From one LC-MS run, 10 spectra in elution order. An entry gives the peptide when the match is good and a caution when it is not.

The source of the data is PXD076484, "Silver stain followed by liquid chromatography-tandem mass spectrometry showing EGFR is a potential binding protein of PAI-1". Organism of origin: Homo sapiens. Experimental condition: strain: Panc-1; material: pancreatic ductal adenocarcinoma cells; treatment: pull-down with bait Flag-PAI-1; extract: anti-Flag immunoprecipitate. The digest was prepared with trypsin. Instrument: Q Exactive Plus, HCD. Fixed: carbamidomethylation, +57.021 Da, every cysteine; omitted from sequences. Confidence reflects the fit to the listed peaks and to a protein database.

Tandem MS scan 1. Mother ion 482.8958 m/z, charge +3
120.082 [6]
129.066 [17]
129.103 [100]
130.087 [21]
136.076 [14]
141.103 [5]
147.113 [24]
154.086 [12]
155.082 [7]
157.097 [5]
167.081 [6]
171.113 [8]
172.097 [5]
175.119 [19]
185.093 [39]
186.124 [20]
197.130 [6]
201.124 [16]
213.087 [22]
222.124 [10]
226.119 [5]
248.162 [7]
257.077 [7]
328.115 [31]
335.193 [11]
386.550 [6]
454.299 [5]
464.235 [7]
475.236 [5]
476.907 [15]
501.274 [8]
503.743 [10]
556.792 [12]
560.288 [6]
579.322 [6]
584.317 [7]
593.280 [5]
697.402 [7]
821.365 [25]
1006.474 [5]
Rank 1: [Delta:H(2)C(2)]-ADDLGKGGNEESTK (probable)
Backbone bonds with an ion: 10 of 13
Protein match: Superoxide dismutase [Cu-Zn] (SOD1, P00441)
Identified fragments:
120.082 [6] [?]
129.066 [17] [?]
129.103 [100] [y1-H2O]
130.087 [21] [y1-NH3]
136.076 [14] [?]
141.103 [5] [?]
147.113 [24] [y1]
154.086 [12] [?]
155.082 [7] [?]
157.097 [5] [?]
167.081 [6] [?]
171.113 [8] [?]
172.097 [5] [?]
175.119 [19] [?]
185.093 [39] [a2]
186.124 [20] [?]
197.130 [6] [?]
201.124 [16] [?]
213.087 [22] [b2]
222.124 [10] [?]
226.119 [5] [?]
248.162 [7] [y2]
257.077 [7] [?]
328.115 [31] [b3]
335.193 [11] [y3]
386.550 [6] [?]
454.299 [5] [?]
464.235 [7] [y4]
475.236 [5] [y9++]
476.907 [15] [?]
501.274 [8] [?]
503.743 [10] [y10++]
556.792 [12] [?]
560.288 [6] [y11++]
579.322 [6] [?]
584.317 [7] [?]
593.280 [5] [y5]
697.402 [7] [?]
821.365 [25] [y8]
1006.474 [5] [y10]

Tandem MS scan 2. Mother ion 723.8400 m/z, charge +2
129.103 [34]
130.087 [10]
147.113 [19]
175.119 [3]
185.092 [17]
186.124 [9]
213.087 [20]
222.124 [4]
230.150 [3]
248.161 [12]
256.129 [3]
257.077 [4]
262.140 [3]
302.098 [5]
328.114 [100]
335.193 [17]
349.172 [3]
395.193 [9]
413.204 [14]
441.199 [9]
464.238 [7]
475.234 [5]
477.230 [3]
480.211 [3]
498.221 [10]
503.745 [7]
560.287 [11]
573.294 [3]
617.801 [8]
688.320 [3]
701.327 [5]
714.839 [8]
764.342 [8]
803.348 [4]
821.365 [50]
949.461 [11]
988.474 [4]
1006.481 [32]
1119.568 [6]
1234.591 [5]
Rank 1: [Delta:H(2)C(2)]-ADDLGKGGNEESTK (favoured)
Identified fragments:
129.103 [34] [y1-H2O]
130.087 [10] [y1-NH3]
147.113 [19] [y1]
175.119 [3] [?]
185.092 [17] [a2]
186.124 [9] [internal GK]
213.087 [20] [b2]
222.124 [4] [?]
230.150 [3] [y2-H2O]
248.161 [12] [y2]
256.129 [3] [?]
257.077 [4] [?]
262.140 [3] [?]
302.098 [5] [?]
328.114 [100] [b3]
335.193 [17] [y3]
349.172 [3] [?]
395.193 [9] [?]
413.204 [14] [a4]
441.199 [9] [b4]
464.238 [7] [y4]
475.234 [5] [y9++]
477.230 [3] [?]
480.211 [3] [b5-H2O]
498.221 [10] [b5]
503.745 [7] [y10++]
560.287 [11] [y11++]
573.294 [3] [?]
617.801 [8] [y12++]
688.320 [3] [?]
701.327 [5] [?]
714.839 [8] [parent-H2O++]
764.342 [8] [y7]
803.348 [4] [y8-H2O]
821.365 [50] [y8]
949.461 [11] [y9]
988.474 [4] [y10-H2O]
1006.481 [32] [y10]
1119.568 [6] [y11]
1234.591 [5] [y12]

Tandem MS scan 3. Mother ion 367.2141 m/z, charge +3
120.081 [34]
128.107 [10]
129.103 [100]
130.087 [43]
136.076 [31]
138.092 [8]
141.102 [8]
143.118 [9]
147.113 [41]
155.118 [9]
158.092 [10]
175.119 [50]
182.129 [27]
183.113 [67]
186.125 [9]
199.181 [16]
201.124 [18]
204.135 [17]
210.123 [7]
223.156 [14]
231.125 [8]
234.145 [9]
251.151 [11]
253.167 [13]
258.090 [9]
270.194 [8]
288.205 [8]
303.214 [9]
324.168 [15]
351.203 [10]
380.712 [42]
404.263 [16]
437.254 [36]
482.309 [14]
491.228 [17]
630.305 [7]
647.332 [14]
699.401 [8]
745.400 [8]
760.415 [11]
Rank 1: LDGKHVVFGK (uncertain)
Identified fragments:
120.081 [34] [Imm-F]
128.107 [10] [?]
129.103 [100] [y1-H2O]
130.087 [43] [y1-NH3]
136.076 [31] [?]
138.092 [8] [?]
141.102 [8] [?]
143.118 [9] [?]
147.113 [41] [y1]
155.118 [9] [?]
158.092 [10] [?]
175.119 [50] [?]
182.129 [27] [?]
183.113 [67] [?]
186.125 [9] [y2-H2O]
199.181 [16] [?]
201.124 [18] [a2]
204.135 [17] [y2]
210.123 [7] [?]
223.156 [14] [?]
231.125 [8] [?]
234.145 [9] [?]
251.151 [11] [?]
253.167 [13] [?]
258.090 [9] [?]
270.194 [8] [?]
288.205 [8] [?]
303.214 [9] [?]
324.168 [15] [?]
351.203 [10] [y3]
380.712 [42] [?]
404.263 [16] [?]
437.254 [36] [?]
482.309 [14] [?]
491.228 [17] [?]
630.305 [7] [?]
647.332 [14] [?]
699.401 [8] [?]
745.400 [8] [?]
760.415 [11] [?]

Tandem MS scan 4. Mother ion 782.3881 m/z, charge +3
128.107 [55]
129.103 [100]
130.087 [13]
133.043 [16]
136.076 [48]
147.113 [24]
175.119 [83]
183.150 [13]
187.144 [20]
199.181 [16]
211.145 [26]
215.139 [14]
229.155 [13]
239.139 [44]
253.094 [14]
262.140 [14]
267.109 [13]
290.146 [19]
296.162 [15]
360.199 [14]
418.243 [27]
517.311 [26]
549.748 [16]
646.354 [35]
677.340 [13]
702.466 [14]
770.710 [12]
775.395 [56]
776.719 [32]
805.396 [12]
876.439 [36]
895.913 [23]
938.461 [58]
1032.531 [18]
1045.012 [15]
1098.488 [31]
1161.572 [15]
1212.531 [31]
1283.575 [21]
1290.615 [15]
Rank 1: [Acetyl]-LTGIKHELQANCYEEVKDR (probable)
Elemental formula: C100H161N29O34S
Backbone bonds with an ion: 12 of 18
Protein match: Cofilin-1 (CFL1, P23528)
Identified fragments:
128.107 [55] [a1]
129.103 [100] [?]
130.087 [13] [?]
133.043 [16] [Imm-C(cam)]
136.076 [48] [Imm-Y]
147.113 [24] [?]
175.119 [83] [y1]
183.150 [13] [?]
187.144 [20] [?]
199.181 [16] [?]
211.145 [26] [?]
215.139 [14] [?]
229.155 [13] [a2]
239.139 [44] [b2-H2O]
253.094 [14] [?]
262.140 [14] [?]
267.109 [13] [internal HE]
290.146 [19] [y2]
296.162 [15] [b3-H2O]
360.199 [14] [?]
418.243 [27] [y3]
517.311 [26] [y4]
549.748 [16] [y8++]
646.354 [35] [y5]
677.340 [13] [?]
702.466 [14] [?]
770.710 [12] [?]
775.395 [56] [y6]
776.719 [32] [parent-NH3+++]
805.396 [12] [?]
876.439 [36] [?]
895.913 [23] [y14++]
938.461 [58] [y7]
1032.531 [18] [?]
1045.012 [15] [y17++]
1098.488 [31] [y8]
1161.572 [15] [?]
1212.531 [31] [y9]
1283.575 [21] [y10]
1290.615 [15] [?]

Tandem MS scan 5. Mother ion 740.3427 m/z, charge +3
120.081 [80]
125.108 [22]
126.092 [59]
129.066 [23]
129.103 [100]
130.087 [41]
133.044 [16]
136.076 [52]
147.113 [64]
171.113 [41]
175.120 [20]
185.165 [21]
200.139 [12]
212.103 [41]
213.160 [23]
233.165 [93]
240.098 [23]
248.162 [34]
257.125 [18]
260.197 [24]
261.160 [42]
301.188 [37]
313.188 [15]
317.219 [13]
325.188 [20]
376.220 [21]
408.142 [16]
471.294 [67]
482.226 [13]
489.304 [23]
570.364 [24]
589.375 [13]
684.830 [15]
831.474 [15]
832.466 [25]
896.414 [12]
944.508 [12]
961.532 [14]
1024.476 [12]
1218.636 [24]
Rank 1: [Acetyl]-KYEDICPSTHNM[Oxidation]DVPNIK (uncertain)
Identified fragments:
120.081 [80] [?]
125.108 [22] [?]
126.092 [59] [?]
129.066 [23] [?]
129.103 [100] [y1-H2O]
130.087 [41] [y1-NH3]
133.044 [16] [Imm-C(cam)]
136.076 [52] [Imm-Y]
147.113 [64] [y1]
171.113 [41] [b1]
175.120 [20] [?]
185.165 [21] [?]
200.139 [12] [?]
212.103 [41] [?]
213.160 [23] [?]
233.165 [93] [?]
240.098 [23] [?]
248.162 [34] [?]
257.125 [18] [?]
260.197 [24] [y2]
261.160 [42] [?]
301.188 [37] [?]
313.188 [15] [?]
317.219 [13] [?]
325.188 [20] [internal PNI]
376.220 [21] [?]
408.142 [16] [internal YED]
471.294 [67] [y4]
482.226 [13] [?]
489.304 [23] [?]
570.364 [24] [y5]
589.375 [13] [?]
684.830 [15] [y12++]
831.474 [15] [?]
832.466 [25] [?]
896.414 [12] [?]
944.508 [12] [?]
961.532 [14] [?]
1024.476 [12] [?]
1218.636 [24] [?]

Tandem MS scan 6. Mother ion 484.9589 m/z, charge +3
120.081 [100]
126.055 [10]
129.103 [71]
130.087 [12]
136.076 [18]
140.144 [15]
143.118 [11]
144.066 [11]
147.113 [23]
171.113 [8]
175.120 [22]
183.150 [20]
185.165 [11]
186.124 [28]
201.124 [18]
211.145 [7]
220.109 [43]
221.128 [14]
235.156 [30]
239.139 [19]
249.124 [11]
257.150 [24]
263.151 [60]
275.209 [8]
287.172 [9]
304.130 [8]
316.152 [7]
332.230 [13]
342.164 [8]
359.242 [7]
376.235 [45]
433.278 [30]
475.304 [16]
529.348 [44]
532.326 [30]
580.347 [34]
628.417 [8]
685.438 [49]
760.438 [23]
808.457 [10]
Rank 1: [Delta:H(2)C(2)]-VHLVGIDIFTGKK (probable)
Backbone bonds with an ion: 11 of 12
Identified fragments:
120.081 [100] [Imm-F]
126.055 [10] [?]
129.103 [71] [y1-H2O]
130.087 [12] [y1-NH3]
136.076 [18] [?]
140.144 [15] [?]
143.118 [11] [internal GI-CO]
144.066 [11] [?]
147.113 [23] [y1]
171.113 [8] [internal GI]
175.120 [22] [?]
183.150 [20] [?]
185.165 [11] [?]
186.124 [28] [internal GK]
201.124 [18] [?]
211.145 [7] [?]
220.109 [43] [?]
221.128 [14] [internal FT-CO]
235.156 [30] [a2]
239.139 [19] [?]
249.124 [11] [internal FT]
257.150 [24] [?]
263.151 [60] [b2]
275.209 [8] [y2]
287.172 [9] [internal TGK]
304.130 [8] [?]
316.152 [7] [?]
332.230 [13] [y3]
342.164 [8] [?]
359.242 [7] [?]
376.235 [45] [b3]
433.278 [30] [y4]
475.304 [16] [b4]
529.348 [44] [?]
532.326 [30] [b5]
580.347 [34] [y5]
628.417 [8] [?]
685.438 [49] [?]
760.438 [23] [b7]
808.457 [10] [y7]

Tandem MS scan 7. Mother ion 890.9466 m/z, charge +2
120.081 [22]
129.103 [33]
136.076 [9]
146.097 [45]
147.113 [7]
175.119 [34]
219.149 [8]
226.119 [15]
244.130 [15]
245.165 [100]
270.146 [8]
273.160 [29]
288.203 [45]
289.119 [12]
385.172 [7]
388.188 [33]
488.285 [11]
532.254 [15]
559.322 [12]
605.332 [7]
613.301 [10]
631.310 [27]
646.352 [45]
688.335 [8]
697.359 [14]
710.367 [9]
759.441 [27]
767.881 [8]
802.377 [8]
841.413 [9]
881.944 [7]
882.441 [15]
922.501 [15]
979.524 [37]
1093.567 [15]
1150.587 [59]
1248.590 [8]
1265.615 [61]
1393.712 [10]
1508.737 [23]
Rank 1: [Delta:H(2)C(2)]-VFDKDGNGYISAAELR (probable)
Backbone bonds with an ion: 13 of 15
Protein match: Calmodulin-1 (CALM1, P0DP23)
Identified fragments:
120.081 [22] [Imm-F]
129.103 [33] [?]
136.076 [9] [Imm-Y]
146.097 [45] [?]
147.113 [7] [?]
175.119 [34] [y1]
219.149 [8] [?]
226.119 [15] [?]
244.130 [15] [internal DK]
245.165 [100] [a2]
270.146 [8] [?]
273.160 [29] [b2]
288.203 [45] [y2]
289.119 [12] [?]
385.172 [7] [?]
388.188 [33] [b3]
488.285 [11] [y4]
532.254 [15] [?]
559.322 [12] [y5]
605.332 [7] [?]
613.301 [10] [b5-H2O]
631.310 [27] [b5]
646.352 [45] [y6]
688.335 [8] [b6]
697.359 [14] [y13++]
710.367 [9] [?]
759.441 [27] [y7]
767.881 [8] [?]
802.377 [8] [b7]
841.413 [9] [?]
881.944 [7] [parent-H2O++]
882.441 [15] [parent-NH3++]
922.501 [15] [y8]
979.524 [37] [y9]
1093.567 [15] [y10]
1150.587 [59] [y11]
1248.590 [8] [y12-NH3]
1265.615 [61] [y12]
1393.712 [10] [y13]
1508.737 [23] [y14]

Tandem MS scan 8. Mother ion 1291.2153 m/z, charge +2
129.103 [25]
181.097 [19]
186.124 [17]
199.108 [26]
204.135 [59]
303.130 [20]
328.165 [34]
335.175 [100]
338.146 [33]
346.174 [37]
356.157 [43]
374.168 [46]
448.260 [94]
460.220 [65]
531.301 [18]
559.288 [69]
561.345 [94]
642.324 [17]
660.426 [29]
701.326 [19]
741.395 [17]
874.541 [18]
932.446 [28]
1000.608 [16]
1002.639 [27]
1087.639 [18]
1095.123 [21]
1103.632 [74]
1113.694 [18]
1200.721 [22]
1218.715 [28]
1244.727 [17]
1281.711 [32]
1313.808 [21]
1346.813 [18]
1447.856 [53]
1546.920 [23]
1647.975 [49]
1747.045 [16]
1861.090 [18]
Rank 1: STGGAPTFNVTVTKTDKTLVLLMGK isolated at M+2 (secure)
Elemental formula: C114H195N29O36S
Backbone bonds with an ion: 15 of 24
Protein match: Profilin-1 (PFN1, P07737)
Identified fragments:
129.103 [25] [y1-H2O]
181.097 [19] [internal PT-H2O]
186.124 [17] [y2-H2O]
199.108 [26] [internal PT]
204.135 [59] [y2]
303.130 [20] [b4]
328.165 [34] [?]
335.175 [100] [y3]
338.146 [33] [?]
346.174 [37] [a5]
356.157 [43] [b5-H2O]
374.168 [46] [b5]
448.260 [94] [y4]
460.220 [65] [internal PTFN]
531.301 [18] [?]
559.288 [69] [internal PTFNV]
561.345 [94] [y5]
642.324 [17] [?]
660.426 [29] [?]
701.326 [19] [b8-H2O]
741.395 [17] [?]
874.541 [18] [y8]
932.446 [28] [b10]
1000.608 [16] [?]
1002.639 [27] [y9]
1087.639 [18] [?]
1095.123 [21] [y20-NH3++]
1103.632 [74] [y20++]
1113.694 [18] [?]
1200.721 [22] [?]
1218.715 [28] [y11]
1244.727 [17] [?]
1281.711 [32] [?]
1313.808 [21] [?]
1346.813 [18] [y12]
1447.856 [53] [y13]
1546.920 [23] [y14]
1647.975 [49] [y15]
1747.045 [16] [y16]
1861.090 [18] [y17]

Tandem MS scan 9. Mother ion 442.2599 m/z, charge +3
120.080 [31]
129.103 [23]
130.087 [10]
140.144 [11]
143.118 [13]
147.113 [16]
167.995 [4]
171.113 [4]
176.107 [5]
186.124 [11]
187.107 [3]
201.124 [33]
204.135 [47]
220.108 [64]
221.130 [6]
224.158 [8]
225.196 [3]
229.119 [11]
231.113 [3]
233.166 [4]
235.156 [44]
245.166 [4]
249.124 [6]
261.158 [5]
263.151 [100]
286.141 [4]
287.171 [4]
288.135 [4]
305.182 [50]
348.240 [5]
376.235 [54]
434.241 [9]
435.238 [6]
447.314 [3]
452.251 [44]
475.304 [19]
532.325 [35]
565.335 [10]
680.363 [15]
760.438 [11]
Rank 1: [Delta:H(2)C(2)]-VHLVGIDIFTGK (probable)
Backbone bonds with an ion: 10 of 11
Identified fragments:
120.080 [31] [Imm-F]
129.103 [23] [y1-H2O]
130.087 [10] [y1-NH3]
140.144 [11] [?]
143.118 [13] [internal GI-CO]
147.113 [16] [y1]
167.995 [4] [?]
171.113 [4] [internal GI]
176.107 [5] [?]
186.124 [11] [y2-H2O]
187.107 [3] [y2-NH3]
201.124 [33] [internal ID-CO]
204.135 [47] [y2]
220.108 [64] [?]
221.130 [6] [internal FT-CO]
224.158 [8] [?]
225.196 [3] [?]
229.119 [11] [internal ID]
231.113 [3] [internal FT-H2O]
233.166 [4] [internal IF-CO]
235.156 [44] [a2]
245.166 [4] [?]
249.124 [6] [internal FT]
261.158 [5] [internal IF]
263.151 [100] [b2]
286.141 [4] [internal GID]
287.171 [4] [y3-H2O]
288.135 [4] [?]
305.182 [50] [y3]
348.240 [5] [a3]
376.235 [54] [b3]
434.241 [9] [y4-H2O]
435.238 [6] [?]
447.314 [3] [?]
452.251 [44] [y4]
475.304 [19] [b4]
532.325 [35] [b5]
565.335 [10] [y5]
680.363 [15] [y6]
760.438 [11] [b7]

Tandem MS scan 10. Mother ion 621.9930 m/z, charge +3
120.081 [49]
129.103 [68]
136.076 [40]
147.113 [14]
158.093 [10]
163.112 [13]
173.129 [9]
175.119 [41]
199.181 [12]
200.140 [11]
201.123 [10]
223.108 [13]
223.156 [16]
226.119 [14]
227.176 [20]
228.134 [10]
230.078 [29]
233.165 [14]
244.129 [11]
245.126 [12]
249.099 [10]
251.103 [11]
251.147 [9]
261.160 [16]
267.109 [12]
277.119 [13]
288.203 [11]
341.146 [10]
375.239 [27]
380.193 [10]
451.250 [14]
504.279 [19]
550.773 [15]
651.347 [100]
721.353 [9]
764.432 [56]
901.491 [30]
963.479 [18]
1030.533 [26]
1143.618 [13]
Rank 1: KDNLSYIEHIFEISR (secure)
Elemental formula: C84H130N22O26
Backbone bonds with an ion: 9 of 14
Protein match: Astrocytic phosphoprotein PEA-15 (PEA15, Q15121)
Identified fragments:
120.081 [49] [Imm-F]
129.103 [68] [?]
136.076 [40] [Imm-Y]
147.113 [14] [?]
158.093 [10] [y1-NH3]
163.112 [13] [?]
173.129 [9] [internal LS-CO]
175.119 [41] [y1]
199.181 [12] [?]
200.140 [11] [internal NL-CO]
201.123 [10] [internal LS]
223.108 [13] [internal SY-CO]
223.156 [16] [?]
226.119 [14] [b2-H2O]
227.176 [20] [?]
228.134 [10] [internal NL]
230.078 [29] [internal DN]
233.165 [14] [internal IF-CO]
244.129 [11] [b2]
245.126 [12] [y2-NH3]
249.099 [10] [internal EH-H2O]
251.103 [11] [internal SY]
251.147 [9] [?]
261.160 [16] [internal IF]
267.109 [12] [internal EH]
277.119 [13] [internal FE]
288.203 [11] [?]
341.146 [10] [b3-NH3]
375.239 [27] [y3]
380.193 [10] [internal IEH]
451.250 [14] [y7++]
504.279 [19] [y4]
550.773 [15] [b9++]
651.347 [100] [y5]
721.353 [9] [b6]
764.432 [56] [y6]
901.491 [30] [y7]
963.479 [18] [b8]
1030.533 [26] [y8]
1143.618 [13] [y9]